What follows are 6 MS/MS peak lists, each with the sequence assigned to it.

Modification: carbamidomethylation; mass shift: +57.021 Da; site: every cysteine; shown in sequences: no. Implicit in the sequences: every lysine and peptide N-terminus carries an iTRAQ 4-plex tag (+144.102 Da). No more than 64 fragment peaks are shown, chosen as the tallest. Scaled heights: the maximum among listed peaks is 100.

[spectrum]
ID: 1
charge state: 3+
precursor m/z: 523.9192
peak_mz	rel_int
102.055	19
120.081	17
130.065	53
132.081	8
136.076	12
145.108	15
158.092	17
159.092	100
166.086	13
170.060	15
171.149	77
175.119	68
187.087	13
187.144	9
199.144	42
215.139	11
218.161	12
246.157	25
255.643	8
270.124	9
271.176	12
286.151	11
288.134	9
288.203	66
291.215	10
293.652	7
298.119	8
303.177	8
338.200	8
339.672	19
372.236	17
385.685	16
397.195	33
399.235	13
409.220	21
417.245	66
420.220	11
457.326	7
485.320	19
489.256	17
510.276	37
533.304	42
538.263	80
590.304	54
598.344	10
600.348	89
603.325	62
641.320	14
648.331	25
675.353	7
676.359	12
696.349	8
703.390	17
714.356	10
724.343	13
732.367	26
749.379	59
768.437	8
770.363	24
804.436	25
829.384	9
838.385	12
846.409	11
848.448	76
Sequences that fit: {"TYEWNEWELR": 0.99}
Calculated monoisotopic mass: 1568.7381 Da | Order not fixed by the main ion series: none
Annotated peaks:
175.119	y1
288.203	y2
417.245	y3
603.325	y4
732.367	y5
846.409	y6
246.157	b1
409.220	b2
538.263	b3
724.343	b4
838.385	b5
158.092	y1-NH3
271.176	y2-NH3
399.235	y3-H2O
293.652	y4-NH3²⁺
714.356	y5-H2O
829.384	y6-NH3
218.161	a1
696.349	a4
102.055	imm E
136.076	imm Y
159.092	imm W
145.108	whole tag

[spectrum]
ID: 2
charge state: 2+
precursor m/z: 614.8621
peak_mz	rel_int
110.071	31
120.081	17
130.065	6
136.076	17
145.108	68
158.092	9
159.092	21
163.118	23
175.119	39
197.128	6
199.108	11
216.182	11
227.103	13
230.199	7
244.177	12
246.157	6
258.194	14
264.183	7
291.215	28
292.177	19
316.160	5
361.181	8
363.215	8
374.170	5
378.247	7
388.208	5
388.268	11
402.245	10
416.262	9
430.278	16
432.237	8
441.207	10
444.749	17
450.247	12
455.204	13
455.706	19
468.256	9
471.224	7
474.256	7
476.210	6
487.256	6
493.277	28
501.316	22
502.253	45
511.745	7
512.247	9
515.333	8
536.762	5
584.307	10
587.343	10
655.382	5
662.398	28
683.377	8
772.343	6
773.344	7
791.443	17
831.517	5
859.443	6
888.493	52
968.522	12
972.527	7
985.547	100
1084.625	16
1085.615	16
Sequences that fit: {"VPPEFLVQR": 0.99}
Calculated monoisotopic mass: 1227.7097 Da | Order not fixed by the main ion series: V7-Q8
Annotated peaks:
175.119	y1
402.245	y3
515.333	y4
662.398	y5
791.443	y6
888.493	y7
444.749	y7²⁺
985.547	y8
493.277	y8²⁺
244.177	b1
158.092	y1-NH3
968.522	y8-NH3
216.182	a1
374.170	internal PEF
471.224	internal PPEF
487.256	internal PEFL
584.307	internal PPEFL
683.377	internal PPEFLV
120.081	imm F
145.108	whole tag

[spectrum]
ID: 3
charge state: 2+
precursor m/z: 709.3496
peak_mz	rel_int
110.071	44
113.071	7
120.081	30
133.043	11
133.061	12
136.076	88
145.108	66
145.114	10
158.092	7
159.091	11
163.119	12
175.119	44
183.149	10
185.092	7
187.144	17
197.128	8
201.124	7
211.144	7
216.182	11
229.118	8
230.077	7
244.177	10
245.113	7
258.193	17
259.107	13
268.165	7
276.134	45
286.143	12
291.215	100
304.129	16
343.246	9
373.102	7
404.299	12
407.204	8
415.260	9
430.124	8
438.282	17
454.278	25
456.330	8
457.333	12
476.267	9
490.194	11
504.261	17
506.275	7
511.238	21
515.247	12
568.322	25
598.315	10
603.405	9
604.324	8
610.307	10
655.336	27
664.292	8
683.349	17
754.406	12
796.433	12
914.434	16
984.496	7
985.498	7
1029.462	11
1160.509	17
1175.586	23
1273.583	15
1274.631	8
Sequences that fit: {"IMDCVGCFK": 0.99}
Calculated monoisotopic mass: 1416.6807 Da | Order not fixed by the main ion series: none
Annotated peaks:
291.215	y1
438.282	y2
598.315	y3
655.336	y4
754.406	y5
914.434	y6
1029.462	y7
1160.509	y8
258.193	b1
504.261	b3
664.292	b4
476.267	a3
120.081	imm F
133.043	imm C(cam)
145.108	whole tag

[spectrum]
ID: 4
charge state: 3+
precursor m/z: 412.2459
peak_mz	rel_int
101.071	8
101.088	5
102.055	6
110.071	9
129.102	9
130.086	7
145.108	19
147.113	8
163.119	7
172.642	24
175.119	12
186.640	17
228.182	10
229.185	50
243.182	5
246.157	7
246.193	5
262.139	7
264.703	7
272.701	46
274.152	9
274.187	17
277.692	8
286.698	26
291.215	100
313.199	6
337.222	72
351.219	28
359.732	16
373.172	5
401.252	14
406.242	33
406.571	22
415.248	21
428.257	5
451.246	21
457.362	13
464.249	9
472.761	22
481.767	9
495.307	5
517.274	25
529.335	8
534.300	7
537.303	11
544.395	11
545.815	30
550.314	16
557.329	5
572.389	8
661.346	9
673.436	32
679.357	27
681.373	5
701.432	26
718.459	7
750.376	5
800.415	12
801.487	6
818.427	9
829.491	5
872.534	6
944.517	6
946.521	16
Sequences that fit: {"AVSVSIQDK": 0.90}
Calculated monoisotopic mass: 1233.7172 Da | Order not fixed by the main ion series: A1-I6
Annotated peaks:
291.215	y1
406.242	y2
534.300	y3
701.432	b6
829.491	b7
944.517	b8
274.187	y1-NH3
517.274	y3-NH3
673.436	a6
406.571	precursor-NH3³⁺
101.071	imm Q
145.108	whole tag

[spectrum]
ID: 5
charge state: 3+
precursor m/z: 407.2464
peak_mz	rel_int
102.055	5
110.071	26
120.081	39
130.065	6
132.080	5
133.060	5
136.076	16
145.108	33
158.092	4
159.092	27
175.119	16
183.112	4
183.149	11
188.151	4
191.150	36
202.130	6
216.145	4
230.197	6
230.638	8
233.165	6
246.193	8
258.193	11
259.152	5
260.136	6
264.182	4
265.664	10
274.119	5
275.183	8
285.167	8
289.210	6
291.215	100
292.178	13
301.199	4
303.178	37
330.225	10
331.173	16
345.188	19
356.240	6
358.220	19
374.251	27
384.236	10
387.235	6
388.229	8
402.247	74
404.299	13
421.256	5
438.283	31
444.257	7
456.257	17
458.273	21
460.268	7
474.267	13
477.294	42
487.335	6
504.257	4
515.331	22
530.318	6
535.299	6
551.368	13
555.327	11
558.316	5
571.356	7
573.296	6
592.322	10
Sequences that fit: {"GTVILDWK": 0.99}
Calculated monoisotopic mass: 1218.7216 Da | Order not fixed by the main ion series: none
Annotated peaks:
291.215	y1
477.294	y2
592.322	y3
202.130	b1
303.178	b2
402.247	b3
515.331	b4
460.268	y2-NH3
230.638	y2-NH3²⁺
285.167	b2-H2O
384.236	b3-H2O
275.183	a2
374.251	a3
487.335	a4
159.092	imm W
145.108	whole tag

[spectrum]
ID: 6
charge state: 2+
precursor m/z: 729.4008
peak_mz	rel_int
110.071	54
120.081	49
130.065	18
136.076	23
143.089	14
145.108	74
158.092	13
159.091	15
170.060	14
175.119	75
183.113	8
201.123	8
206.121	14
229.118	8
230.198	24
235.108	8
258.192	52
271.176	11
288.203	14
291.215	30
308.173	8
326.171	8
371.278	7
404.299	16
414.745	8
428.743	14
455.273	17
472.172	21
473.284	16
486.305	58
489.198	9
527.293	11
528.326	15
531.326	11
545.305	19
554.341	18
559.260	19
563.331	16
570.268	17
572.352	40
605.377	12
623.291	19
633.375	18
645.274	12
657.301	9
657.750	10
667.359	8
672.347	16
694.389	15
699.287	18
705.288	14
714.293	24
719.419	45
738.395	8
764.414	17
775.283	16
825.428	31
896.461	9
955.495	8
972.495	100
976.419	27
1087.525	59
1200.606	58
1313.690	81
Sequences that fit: {"LIDFMYSGVLR": 0.99}
Calculated monoisotopic mass: 1456.7870 Da | Order not fixed by the main ion series: S7-V9
Annotated peaks:
175.119	y1
288.203	y2
531.326	y5
694.389	y6
825.428	y7
972.495	y8
1087.525	y9
1200.606	y10
258.192	b1
371.278	b2
486.305	b3
633.375	b4
764.414	b5
158.092	y1-NH3
271.176	y2-NH3
230.198	a1
605.377	a4
201.123	internal ID-CO
229.118	internal ID
120.081	imm F
136.076	imm Y
145.108	whole tag

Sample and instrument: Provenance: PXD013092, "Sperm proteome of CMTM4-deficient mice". The biological source of the sample is Mus musculus. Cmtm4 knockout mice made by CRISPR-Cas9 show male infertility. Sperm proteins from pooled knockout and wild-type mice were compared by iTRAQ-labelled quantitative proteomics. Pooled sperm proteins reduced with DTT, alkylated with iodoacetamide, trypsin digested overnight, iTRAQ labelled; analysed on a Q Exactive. Conditions of this sample: material: sperm; itraq mix: Cmtm4 knockout and wild type. Cleavage enzyme: trypsin. Instrument of acquisition: Q Exactive.